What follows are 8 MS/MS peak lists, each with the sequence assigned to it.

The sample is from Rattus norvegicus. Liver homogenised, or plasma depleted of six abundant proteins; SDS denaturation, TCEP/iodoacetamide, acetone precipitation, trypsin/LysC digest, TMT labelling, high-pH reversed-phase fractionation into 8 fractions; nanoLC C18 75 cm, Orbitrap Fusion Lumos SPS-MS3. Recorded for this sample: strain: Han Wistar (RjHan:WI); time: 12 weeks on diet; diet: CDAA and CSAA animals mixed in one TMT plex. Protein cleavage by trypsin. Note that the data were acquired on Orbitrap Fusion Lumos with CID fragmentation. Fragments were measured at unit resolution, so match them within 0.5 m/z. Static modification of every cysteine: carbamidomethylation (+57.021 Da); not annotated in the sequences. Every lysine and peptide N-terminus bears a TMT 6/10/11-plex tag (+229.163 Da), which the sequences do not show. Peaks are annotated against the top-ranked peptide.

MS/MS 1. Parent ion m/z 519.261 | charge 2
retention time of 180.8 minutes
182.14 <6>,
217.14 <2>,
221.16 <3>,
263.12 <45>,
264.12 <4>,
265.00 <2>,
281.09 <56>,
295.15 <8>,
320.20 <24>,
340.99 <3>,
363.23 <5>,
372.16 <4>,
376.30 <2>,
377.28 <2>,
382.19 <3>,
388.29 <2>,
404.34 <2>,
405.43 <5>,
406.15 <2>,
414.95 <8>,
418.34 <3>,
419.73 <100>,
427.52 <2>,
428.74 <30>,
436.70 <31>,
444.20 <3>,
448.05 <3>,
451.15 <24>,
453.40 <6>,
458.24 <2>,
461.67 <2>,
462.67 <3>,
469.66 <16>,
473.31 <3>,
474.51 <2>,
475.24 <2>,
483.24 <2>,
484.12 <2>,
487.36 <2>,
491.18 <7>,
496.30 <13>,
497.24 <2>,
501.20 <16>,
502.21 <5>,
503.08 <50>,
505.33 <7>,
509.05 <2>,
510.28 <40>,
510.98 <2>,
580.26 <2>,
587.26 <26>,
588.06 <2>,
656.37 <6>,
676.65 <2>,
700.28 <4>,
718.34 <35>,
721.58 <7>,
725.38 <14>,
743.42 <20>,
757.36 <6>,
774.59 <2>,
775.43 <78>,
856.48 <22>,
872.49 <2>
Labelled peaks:
  263.12 y2+
  320.20 y3+
  451.15 y4+
  458.24 b2+
  510.28 prec-H2O++
  580.26 y5+
  587.26 b3+
  588.06 b3+ isotope
  700.28 b4-H2O+
  718.34 b4+
  757.36 b5-H2O+
  775.43 b5+
  872.49 b6+
Peptide matches:
* EVEMGPF (prob. 98%)

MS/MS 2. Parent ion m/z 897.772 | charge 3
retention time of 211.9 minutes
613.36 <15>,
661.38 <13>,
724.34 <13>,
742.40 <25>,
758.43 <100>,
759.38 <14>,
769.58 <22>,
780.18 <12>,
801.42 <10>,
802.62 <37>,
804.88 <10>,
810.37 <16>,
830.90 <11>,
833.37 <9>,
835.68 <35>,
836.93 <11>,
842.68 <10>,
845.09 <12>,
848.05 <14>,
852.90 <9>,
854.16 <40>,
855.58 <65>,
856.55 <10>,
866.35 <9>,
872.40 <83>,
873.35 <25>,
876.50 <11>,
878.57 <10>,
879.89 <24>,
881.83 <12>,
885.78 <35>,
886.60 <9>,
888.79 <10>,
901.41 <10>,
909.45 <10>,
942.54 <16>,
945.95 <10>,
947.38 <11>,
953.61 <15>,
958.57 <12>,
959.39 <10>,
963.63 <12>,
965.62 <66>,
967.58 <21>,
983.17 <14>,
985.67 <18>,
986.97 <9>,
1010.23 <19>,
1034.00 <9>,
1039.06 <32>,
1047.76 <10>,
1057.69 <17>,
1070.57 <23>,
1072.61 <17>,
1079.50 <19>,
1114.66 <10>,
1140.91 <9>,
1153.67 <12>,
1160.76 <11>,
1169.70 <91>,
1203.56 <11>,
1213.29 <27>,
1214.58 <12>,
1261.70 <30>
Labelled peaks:
  613.36 b4+
  661.38 y6+
  742.40 b5+
  758.43 y7+
  759.38 y7+ isotope
  810.37 b13++
  854.16 b14++
  855.58 b6+
  856.55 b6+ isotope
  872.40 y8+
  873.35 y8+ isotope
  942.54 b7+
  967.58 b16++ or y9-H2O+
  985.67 y9+
  1057.69 b8+
  1072.61 y10+
  1114.66 b9+
  1169.70 b20++
  1213.29 b21++
  1261.70 b10+
Peptide matches:
* AQALEISDGFDQDSLNPHGISTF (prob. 99%)

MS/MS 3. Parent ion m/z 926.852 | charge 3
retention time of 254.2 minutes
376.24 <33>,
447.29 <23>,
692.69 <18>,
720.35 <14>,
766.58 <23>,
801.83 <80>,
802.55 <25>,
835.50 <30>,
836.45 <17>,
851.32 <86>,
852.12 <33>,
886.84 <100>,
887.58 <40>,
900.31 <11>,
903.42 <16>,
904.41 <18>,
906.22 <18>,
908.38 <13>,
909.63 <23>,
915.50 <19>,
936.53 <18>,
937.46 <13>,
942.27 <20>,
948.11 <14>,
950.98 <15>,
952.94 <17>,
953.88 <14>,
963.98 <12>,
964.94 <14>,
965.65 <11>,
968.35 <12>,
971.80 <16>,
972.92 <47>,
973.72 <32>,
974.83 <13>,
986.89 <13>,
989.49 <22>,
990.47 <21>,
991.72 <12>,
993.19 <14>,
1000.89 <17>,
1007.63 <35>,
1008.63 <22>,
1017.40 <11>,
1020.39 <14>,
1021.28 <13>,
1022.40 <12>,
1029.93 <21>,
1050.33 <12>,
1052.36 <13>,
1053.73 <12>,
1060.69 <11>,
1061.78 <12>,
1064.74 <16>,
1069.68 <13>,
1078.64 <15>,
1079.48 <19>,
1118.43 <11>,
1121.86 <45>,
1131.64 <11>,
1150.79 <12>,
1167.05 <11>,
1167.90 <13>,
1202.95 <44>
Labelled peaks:
  376.24 y1+
  447.29 y2+
  692.69 b11++
  720.35 y4+
  801.83 b13++
  835.50 y5+
  836.45 y5+ isotope
  851.32 b14++
  886.84 b15++
  936.53 y6+
  937.46 y6+ isotope
  972.92 b17++
  1007.63 y7+
  1008.63 y7+ isotope
  1078.64 y8+
Peptide matches:
* FVPLPVSVSVEFAVAATDCIAK (prob. 90%)

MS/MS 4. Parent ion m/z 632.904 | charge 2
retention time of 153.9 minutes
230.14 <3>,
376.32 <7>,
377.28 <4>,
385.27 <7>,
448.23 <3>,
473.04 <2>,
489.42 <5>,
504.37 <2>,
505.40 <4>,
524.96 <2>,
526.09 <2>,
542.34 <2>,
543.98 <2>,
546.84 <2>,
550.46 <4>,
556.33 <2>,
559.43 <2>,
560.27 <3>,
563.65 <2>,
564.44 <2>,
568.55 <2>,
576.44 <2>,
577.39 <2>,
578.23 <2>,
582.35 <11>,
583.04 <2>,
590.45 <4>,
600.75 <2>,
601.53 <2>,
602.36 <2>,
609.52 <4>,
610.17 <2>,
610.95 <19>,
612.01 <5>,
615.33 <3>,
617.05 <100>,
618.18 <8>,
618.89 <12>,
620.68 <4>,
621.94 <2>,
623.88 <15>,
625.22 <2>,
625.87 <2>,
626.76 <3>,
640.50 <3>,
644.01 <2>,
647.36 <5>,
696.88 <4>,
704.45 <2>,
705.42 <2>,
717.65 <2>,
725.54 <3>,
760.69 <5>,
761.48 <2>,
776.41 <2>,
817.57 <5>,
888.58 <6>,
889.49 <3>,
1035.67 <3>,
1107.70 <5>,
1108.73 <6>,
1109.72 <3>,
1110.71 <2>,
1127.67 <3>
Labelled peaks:
  376.32 y1+
  448.23 b2+
  489.42 y2+
  505.40 b3+
  560.27 y3+
  590.45 a4+
  623.88 prec-H2O++
  647.36 y4+
  760.69 y5+
  817.57 y6+
  888.58 y7+
Peptide matches:
* FAGISALK (prob. 99%)

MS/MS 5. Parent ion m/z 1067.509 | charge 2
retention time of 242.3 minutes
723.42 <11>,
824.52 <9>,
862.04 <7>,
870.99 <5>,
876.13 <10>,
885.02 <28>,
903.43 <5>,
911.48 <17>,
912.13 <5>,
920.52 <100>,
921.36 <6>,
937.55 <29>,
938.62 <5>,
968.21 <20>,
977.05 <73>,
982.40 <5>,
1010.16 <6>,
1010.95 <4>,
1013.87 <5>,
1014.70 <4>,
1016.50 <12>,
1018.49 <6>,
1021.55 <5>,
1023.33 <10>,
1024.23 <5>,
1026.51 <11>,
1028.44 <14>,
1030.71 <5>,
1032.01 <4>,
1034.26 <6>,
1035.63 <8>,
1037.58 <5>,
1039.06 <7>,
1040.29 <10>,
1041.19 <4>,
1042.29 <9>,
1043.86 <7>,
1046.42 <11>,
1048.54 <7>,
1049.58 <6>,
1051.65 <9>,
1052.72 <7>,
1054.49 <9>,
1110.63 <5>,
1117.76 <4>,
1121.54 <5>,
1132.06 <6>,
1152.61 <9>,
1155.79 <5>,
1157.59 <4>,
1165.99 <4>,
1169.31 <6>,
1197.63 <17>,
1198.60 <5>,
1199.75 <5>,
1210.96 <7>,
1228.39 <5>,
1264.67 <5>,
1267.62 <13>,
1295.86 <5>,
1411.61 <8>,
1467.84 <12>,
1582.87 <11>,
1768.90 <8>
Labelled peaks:
  723.42 b4+
  824.52 b5+
  920.52 b6-NH3+
  921.36 b6-NH3+ isotope
  937.55 b6+
  938.62 b6+ isotope
  1051.65 b7+
  1052.72 b7+ isotope
  1152.61 b8+
  1197.63 y10+
  1198.60 y10+ isotope
  1267.62 b9+
  1467.84 b11+
  1582.87 b12+
  1768.90 b13+
Peptide matches:
* DTNYTLNTDSLDWALY (prob. 99%)

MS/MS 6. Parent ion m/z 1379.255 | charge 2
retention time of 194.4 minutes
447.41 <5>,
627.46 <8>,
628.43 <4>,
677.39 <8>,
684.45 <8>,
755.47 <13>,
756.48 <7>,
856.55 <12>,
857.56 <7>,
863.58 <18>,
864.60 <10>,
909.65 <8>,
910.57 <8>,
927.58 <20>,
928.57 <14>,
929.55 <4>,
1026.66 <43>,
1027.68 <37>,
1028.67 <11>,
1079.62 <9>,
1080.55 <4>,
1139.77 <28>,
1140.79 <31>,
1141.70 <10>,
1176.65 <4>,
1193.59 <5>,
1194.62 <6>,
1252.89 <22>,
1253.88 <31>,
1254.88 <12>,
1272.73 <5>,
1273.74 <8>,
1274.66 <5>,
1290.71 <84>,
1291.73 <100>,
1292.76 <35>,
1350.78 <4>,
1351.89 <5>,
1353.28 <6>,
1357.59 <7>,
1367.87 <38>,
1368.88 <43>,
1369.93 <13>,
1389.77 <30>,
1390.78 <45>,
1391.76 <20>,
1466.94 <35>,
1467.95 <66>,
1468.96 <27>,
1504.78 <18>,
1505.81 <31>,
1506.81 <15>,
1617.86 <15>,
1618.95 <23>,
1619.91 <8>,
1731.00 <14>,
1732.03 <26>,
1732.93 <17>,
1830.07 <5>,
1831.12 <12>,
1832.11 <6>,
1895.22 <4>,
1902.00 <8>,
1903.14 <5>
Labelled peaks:
  447.41 y2+
  627.46 b4+
  628.43 b4+ isotope
  677.39 y4+
  684.45 b5+
  755.47 b6+
  756.48 b6+ isotope
  856.55 b7+
  857.56 b7+ isotope
  863.58 y6+
  864.60 y6+ isotope
  909.65 b8-H2O+
  910.57 b8-NH3+
  927.58 b8+
  928.57 b8+ isotope
  1026.66 b9+
  1079.62 y8+
  1080.55 y8+ isotope
  1139.77 b10+
  1176.65 y9-NH3+
  1193.59 y9+
  1252.89 b11+
  1272.73 y10-H2O+
  1273.74 y10-NH3+
  1274.66 y10-NH3+ isotope
  1290.71 y10+
  1350.78 b12-NH3+
  1367.87 b12+
  1389.77 y11+
  1466.94 b13+
  1504.78 y12+
  1617.86 y13+
  1731.00 y14+
  1830.07 y15+
Peptide matches:
* LVGQGATAVLLDVPNSEGETEAK selected as M+1 (prob. 98%)

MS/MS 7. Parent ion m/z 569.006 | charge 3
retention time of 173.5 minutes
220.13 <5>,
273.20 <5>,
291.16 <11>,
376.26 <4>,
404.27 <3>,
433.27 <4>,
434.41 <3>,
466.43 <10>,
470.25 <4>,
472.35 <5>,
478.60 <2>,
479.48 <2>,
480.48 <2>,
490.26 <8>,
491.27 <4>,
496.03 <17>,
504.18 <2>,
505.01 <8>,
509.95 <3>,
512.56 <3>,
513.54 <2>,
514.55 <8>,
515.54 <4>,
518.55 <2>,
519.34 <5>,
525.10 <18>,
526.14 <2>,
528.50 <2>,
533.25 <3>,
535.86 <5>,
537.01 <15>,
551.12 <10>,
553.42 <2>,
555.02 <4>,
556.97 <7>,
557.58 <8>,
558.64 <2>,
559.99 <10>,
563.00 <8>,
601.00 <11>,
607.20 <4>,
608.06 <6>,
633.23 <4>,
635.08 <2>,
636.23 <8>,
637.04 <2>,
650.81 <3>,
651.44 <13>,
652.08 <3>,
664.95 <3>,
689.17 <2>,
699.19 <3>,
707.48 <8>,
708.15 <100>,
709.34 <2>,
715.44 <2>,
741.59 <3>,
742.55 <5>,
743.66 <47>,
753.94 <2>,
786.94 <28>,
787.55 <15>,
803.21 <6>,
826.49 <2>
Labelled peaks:
  220.13 y2+
  291.16 y3+
  404.27 y4+
  496.03 y7++
  537.01 b5++
  601.00 b6++
  633.23 y6+
  651.44 b7++
  708.15 b8++
  715.44 b4+
  743.66 b9++
  786.94 b10++
Peptide matches:
* VSWIKQTIASN (prob. 99%)

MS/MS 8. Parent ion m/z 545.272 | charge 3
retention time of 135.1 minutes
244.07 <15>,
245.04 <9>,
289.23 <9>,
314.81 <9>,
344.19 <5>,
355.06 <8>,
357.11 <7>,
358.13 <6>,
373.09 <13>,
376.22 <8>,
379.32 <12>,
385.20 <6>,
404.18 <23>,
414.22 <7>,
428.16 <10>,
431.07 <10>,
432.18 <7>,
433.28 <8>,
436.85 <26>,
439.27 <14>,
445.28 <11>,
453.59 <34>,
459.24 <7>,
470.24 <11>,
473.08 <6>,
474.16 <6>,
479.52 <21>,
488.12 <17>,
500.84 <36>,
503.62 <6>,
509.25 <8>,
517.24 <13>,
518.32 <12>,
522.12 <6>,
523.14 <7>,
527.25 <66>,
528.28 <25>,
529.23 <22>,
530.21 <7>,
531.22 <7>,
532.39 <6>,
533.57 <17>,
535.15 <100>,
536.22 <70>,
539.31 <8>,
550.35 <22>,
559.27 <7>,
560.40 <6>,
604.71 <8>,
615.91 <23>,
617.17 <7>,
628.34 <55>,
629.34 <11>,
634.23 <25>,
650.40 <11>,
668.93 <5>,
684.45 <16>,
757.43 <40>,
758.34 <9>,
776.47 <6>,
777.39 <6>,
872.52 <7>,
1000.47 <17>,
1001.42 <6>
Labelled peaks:
  289.23 y2+
  404.18 y3+
  436.85 b6++
  439.27 y7++
  500.84 b7++
  503.62 y8++
  535.15 y4+
  539.31 prec-H2O+++
  550.35 b8++
  615.91 b9++
  617.17 y5-NH3+
  628.34 b4+
  629.34 b4+ isotope
  634.23 y5+
  757.43 b5+
  758.34 b5+ isotope
  872.52 b6+
  1000.47 b7+
  1001.42 b7+ isotope
Peptide matches:
* ADIVEN(+0.98)QVMDNR (prob. 98%)